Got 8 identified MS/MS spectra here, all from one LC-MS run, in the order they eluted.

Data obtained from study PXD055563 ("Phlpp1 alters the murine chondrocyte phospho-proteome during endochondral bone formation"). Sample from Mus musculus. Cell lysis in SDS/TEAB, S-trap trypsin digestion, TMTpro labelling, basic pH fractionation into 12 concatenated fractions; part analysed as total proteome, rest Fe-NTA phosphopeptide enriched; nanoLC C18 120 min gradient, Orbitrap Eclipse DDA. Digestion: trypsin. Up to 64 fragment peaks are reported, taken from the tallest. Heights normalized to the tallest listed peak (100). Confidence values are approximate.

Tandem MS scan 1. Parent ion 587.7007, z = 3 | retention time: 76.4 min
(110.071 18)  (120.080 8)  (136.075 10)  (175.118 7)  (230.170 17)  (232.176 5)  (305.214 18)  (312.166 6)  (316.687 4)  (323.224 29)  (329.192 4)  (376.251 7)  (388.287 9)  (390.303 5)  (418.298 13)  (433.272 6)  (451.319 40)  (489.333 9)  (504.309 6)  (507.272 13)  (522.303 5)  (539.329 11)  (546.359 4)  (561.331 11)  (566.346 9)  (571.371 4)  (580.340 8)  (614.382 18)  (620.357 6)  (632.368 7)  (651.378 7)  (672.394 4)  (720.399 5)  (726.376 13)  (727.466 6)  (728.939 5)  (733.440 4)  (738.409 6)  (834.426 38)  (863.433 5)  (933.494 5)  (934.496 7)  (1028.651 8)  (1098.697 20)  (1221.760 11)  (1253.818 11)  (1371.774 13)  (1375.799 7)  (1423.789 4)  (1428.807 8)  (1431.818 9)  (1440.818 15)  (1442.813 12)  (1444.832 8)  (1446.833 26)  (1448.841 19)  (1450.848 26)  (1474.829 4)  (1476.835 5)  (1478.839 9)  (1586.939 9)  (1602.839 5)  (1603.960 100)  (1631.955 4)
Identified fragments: y1+ at 175.118 | whole tag at 305.214 | y3-NH3+ at 312.166 | y3+ at 329.192 | b2+ at 507.272 | y5-NH3+ at 522.303 | y5+ at 539.329 | y8++ at 571.371 | b3+ at 620.357 | b4+ at 733.440 | y7+ at 1028.651
Assignment: [TMTpro]-SDLLGK[TMTpro]PLGPR
Match confidence: 90%
Alternatives: none

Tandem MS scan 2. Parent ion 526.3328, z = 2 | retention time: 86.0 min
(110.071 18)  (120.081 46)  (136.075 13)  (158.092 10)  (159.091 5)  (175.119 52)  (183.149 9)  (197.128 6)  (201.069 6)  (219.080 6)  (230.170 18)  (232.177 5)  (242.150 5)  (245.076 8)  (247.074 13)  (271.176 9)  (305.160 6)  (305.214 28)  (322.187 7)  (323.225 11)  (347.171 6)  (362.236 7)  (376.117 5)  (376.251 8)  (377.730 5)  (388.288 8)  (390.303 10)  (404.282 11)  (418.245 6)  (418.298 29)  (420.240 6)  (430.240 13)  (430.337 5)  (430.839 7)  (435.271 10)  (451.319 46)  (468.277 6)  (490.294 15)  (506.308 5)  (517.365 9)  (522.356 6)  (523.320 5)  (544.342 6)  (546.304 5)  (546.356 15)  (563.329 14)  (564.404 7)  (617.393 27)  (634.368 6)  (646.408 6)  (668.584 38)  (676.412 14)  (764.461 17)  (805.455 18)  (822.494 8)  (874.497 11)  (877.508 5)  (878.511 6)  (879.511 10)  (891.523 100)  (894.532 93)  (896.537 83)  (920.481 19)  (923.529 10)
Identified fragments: immonium F at 120.081 | y1-NH3+ at 158.092 | y1+ at 175.119 | LGA internal at 242.150 | y2-NH3+ at 305.160 | whole tag at 305.214 | y2+ at 322.187 | b1+ at 376.251 | y3-NH3+ at 418.245 | y3+ at 435.271 | y4+ at 506.308 | y5-NH3+ at 546.304 | b3+ at 546.356 | y5+ at 563.329 | b4+ at 617.393 | y6+ at 676.412
Assignment: [TMTpro]-ALGALFR
Match confidence: 99%
Alternatives: none

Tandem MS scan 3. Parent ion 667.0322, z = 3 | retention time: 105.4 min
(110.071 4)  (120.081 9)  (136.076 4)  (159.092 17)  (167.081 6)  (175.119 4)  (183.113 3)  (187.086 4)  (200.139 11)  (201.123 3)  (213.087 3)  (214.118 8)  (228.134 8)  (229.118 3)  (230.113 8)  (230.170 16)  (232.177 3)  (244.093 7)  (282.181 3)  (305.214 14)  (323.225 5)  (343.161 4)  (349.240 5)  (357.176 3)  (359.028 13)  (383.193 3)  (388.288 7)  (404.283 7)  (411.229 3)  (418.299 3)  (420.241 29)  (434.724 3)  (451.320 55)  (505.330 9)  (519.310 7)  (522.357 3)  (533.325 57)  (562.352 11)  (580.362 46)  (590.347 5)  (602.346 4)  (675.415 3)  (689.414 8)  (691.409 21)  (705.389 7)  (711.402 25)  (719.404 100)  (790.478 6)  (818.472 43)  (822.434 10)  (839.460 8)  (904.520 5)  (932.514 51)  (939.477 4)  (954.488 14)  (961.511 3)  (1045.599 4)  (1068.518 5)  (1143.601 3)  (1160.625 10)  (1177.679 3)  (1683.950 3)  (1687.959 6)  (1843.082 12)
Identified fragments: immonium W at 159.092 | NI-CO internal at 200.139 | ID-CO internal at 201.123 | VN internal at 214.118 | NI internal at 228.134 | ID internal at 229.118 | DQ internal at 244.093 | whole tag at 305.214 | NID internal at 343.161 | IDQ internal at 357.176 | y4-H2O++ at 411.229 | b1+ at 420.241 | y1+ at 451.320 | a2+ at 505.330 | b2+ at 533.325 | y2-H2O+ at 562.352 | y2+ at 580.362 | a3+ at 691.409 | y3+ at 711.402 | b3+ at 719.404 | a4+ at 790.478 | b4+ at 818.472 | y4-NH3+ at 822.434 | y4+ at 839.460 | a5+ at 904.520 | b5+ at 932.514 | y5+ at 954.488 | b6+ at 1045.599 | b7-NH3+ at 1143.601 | b7+ at 1160.625
Assignment: [TMTpro]-DLWVNIDQMEK[TMTpro]
Match confidence: 99%
Alternatives: none

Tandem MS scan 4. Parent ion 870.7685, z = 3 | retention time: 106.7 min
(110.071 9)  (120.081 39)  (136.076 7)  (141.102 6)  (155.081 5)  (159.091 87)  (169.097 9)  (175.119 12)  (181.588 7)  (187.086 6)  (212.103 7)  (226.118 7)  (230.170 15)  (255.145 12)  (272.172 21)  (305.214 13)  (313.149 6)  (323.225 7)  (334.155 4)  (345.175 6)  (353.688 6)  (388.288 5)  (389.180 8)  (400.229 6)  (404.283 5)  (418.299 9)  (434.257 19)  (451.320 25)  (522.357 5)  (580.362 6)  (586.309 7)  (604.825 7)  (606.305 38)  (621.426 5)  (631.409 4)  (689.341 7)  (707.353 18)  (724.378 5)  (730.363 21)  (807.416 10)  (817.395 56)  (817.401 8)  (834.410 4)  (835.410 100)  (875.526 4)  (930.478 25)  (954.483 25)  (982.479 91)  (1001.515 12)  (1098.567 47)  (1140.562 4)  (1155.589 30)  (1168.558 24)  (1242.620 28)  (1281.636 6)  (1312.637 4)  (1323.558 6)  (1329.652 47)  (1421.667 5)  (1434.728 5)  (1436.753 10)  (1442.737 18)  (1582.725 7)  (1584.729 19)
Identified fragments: immonium F at 120.081 | PA-CO internal at 141.102 | GP internal at 155.081 | immonium W at 159.091 | PA internal at 169.097 | y1+ at 175.119 | QP internal at 226.118 | y2-NH3+ at 255.145 | y2+ at 272.172 | whole tag at 305.214 | SGPA internal at 313.149 | FW internal at 334.155 | LSSG internal at 345.175 | y3+ at 400.229 | b1+ at 434.257 | y4+ at 586.309 | b3+ at 606.305 | b4-H2O+ at 689.341 | b4+ at 707.353 | y6+ at 730.363 | a5+ at 807.416 | y7+ at 817.395 | b5-H2O+ at 817.401 | b5+ at 835.410 | y8+ at 930.478 | a6+ at 954.483 | b6+ at 982.479 | y9+ at 1001.515 | y10+ at 1098.567 | a7+ at 1140.562 | y11+ at 1155.589 | b7+ at 1168.558 | y12+ at 1242.620 | b8+ at 1281.636 | y13-NH3+ at 1312.637 | y13+ at 1329.652 | y14+ at 1442.737
Assignment: [TMTpro]-EGDTQFWLSSGPALSGSWQPR
Match confidence: 99%
Alternatives: none

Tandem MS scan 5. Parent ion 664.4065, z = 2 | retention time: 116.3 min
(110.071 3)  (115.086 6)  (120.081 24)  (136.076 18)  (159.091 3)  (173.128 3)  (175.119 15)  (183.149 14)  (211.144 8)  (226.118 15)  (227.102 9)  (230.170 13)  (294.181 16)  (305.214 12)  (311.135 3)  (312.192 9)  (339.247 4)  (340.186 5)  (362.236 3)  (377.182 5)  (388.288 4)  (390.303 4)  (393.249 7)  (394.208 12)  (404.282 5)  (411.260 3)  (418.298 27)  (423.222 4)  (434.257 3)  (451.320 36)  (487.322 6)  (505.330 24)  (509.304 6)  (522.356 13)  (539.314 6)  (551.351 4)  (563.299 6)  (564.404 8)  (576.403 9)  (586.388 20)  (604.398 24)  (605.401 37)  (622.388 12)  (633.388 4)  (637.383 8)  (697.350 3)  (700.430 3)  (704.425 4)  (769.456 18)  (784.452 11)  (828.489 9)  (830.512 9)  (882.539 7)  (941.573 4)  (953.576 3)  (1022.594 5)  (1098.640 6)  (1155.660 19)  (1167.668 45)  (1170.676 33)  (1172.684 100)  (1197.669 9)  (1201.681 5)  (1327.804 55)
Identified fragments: immonium F at 120.081 | y1+ at 175.119 | whole tag at 305.214 | b1+ at 362.236 | b2+ at 509.304 | b3+ at 622.388 | b4+ at 769.456 | b5+ at 882.539 | b6+ at 953.576 | b7-H2O+ at 1022.594 | precursor+ at 1327.804
Assignment: [TMTpro]-GFIFLASLR
Match confidence: 90%
Alternatives: none

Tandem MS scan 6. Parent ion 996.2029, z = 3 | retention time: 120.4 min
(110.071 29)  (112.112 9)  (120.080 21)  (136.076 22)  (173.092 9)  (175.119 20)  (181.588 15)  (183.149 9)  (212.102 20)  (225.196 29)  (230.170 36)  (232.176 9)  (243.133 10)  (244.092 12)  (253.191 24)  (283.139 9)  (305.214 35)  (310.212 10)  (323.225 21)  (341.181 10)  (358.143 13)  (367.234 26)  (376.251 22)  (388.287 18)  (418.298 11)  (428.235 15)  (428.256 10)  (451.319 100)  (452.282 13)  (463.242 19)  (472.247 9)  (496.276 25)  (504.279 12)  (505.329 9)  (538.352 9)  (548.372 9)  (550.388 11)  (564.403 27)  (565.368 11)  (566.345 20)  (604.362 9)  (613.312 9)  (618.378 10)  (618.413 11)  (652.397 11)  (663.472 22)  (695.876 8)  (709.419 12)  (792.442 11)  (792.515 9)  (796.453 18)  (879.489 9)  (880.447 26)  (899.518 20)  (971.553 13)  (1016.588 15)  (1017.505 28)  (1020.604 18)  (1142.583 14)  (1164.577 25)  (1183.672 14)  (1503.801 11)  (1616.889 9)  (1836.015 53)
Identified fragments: immonium F at 120.080 | immonium Y at 136.076 | whole tag at 305.214 | PME internal at 358.143 | y1+ at 451.319 | b1+ at 452.282 | y2+ at 564.403 | b2+ at 565.368 | b3+ at 652.397 | y3+ at 663.472 | b4+ at 709.419 | y4+ at 792.515 | b5+ at 796.453 | b6-CH4SO+ at 879.489 | y6+ at 1020.604 | b9+ at 1142.583 | y7+ at 1183.672
Assignment: [TMTpro]-FISGSM[Oxidation]AGATAQTFIYPMEVLK[TMTpro]
Match confidence: 99%
Alternatives: none

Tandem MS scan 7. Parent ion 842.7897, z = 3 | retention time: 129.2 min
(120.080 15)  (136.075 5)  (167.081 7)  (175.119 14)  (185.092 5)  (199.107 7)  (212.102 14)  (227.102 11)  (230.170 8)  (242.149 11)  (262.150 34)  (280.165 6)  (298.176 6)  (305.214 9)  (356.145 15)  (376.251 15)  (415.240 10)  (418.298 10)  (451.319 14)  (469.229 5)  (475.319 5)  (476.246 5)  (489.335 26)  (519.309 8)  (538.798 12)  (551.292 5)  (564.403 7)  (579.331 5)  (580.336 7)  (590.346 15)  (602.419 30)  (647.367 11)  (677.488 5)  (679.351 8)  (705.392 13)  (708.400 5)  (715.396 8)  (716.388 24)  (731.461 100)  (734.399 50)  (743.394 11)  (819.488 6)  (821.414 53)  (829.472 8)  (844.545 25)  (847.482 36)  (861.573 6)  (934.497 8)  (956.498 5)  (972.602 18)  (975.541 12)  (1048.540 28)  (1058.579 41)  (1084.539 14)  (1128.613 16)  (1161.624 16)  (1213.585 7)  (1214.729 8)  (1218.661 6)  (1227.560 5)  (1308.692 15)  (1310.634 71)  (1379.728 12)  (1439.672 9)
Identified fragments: immonium F at 120.080 | PS-H2O internal at 167.081 | y1+ at 175.119 | PS internal at 185.092 | LQ internal at 242.149 | y2+ at 262.150 | LPS-H2O internal at 280.165 | LPS internal at 298.176 | whole tag at 305.214 | b2+ at 475.319 | b3+ at 590.346 | b4+ at 647.367 | b5-H2O+ at 716.388 | b5+ at 734.399 | a6+ at 819.488 | y7+ at 821.414 | b6-H2O+ at 829.472 | b6+ at 847.482 | y8+ at 934.497 | b7+ at 975.541 | y9+ at 1048.540 | b8-H2O+ at 1058.579 | y10+ at 1161.624 | b10+ at 1218.661 | y11+ at 1308.692 | y12+ at 1379.728
Assignment: [TMTpro]-GLDGSLQTAAFLNLPSLFDSR
Match confidence: 98%
Alternatives: none
Probable co-eluting peptide: [TMTpro]-ALLELQLEPEELYQTFQR, charge 3, m/z 842.13; its peaks: b2+ at 489.335 | y4+ at 551.292 | b3+ at 602.419 | y5+ at 679.351 | b4+ at 731.461 | b5+ at 844.545 | b6+ at 972.602 | y8+ at 1084.539 | y9+ at 1213.585 | b8+ at 1214.729 | y10+ at 1310.634 | y11+ at 1439.672

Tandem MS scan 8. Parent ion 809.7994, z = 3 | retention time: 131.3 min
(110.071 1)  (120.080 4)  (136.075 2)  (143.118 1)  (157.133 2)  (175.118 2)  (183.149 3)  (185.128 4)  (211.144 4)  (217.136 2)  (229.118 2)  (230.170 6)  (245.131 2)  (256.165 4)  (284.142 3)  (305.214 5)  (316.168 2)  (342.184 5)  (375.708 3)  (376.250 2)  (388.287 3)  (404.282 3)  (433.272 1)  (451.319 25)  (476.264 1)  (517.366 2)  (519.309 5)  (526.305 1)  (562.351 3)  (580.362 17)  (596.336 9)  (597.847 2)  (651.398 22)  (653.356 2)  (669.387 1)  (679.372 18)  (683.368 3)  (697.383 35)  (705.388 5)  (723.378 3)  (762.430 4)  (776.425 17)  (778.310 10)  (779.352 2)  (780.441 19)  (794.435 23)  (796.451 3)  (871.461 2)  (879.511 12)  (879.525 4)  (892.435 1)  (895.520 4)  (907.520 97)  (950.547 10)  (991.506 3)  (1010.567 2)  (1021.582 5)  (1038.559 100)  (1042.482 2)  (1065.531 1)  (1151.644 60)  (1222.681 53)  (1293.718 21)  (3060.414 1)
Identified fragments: immonium Y at 136.075 | LA-CO internal at 157.133 | PI-CO internal at 183.149 | LA internal at 185.128 | PI internal at 211.144 | IM-CO internal at 217.136 | VE internal at 229.118 | IM internal at 245.131 | LAA internal at 256.165 | whole tag at 305.214 | MLA internal at 316.168 | PIM internal at 342.184 | b1+ at 376.250 | b2+ at 433.272 | y1+ at 451.319 | PIMLA internal at 526.305 | y2-H2O+ at 562.351 | y2+ at 580.362 | b3+ at 596.336 | y3+ at 651.398 | a4+ at 669.387 | b4-H2O+ at 679.372 | b4+ at 697.383 | y4-H2O+ at 762.430 | b5-H2O+ at 776.425 | y4+ at 780.441 | b5+ at 794.435 | y5+ at 879.511 | a6+ at 879.525 | b6+ at 907.520 | y6+ at 950.547 | a7+ at 1010.567 | y7+ at 1021.582 | b7+ at 1038.559 | b8+ at 1151.644 | b9+ at 1222.681 | b10+ at 1293.718
Assignment: [TMTpro]-AGYTPIMLAALAAVEAEK[TMTpro]
Match confidence: 99%
Alternatives: none